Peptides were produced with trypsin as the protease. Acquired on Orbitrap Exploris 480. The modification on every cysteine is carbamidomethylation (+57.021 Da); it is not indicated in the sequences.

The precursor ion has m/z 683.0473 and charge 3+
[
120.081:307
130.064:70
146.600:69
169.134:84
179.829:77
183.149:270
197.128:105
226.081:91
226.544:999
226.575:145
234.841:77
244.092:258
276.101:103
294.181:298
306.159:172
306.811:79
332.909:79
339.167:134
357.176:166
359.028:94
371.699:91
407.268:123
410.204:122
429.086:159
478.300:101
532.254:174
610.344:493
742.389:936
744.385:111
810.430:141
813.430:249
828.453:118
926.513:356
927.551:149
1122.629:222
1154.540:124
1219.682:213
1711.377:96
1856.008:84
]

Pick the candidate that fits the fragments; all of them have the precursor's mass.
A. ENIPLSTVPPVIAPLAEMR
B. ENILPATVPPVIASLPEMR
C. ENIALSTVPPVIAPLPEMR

Answer: C
For the b and y ions, the match counts are 3 for A, 4 for B and 12 for C.

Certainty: 99%
Peaks accounted for: 169.134 = internal VP-CO, 197.128 = internal VP, 226.081 = b2-H2O, 244.092 = b2, 294.181 = internal VPP, 306.159 = y2, 339.167 = b3-H2O, 357.176 = b3, 371.699 = y6(2+), 407.268 = internal PPVI, 410.204 = b4-H2O, 478.300 = internal PPVIA, 532.254 = y4, 610.344 = y11(2+), 742.389 = y6, 810.430 = b8-H2O, 813.430 = y7, 828.453 = b8, 926.513 = y8, 1122.629 = y10, 1219.682 = y11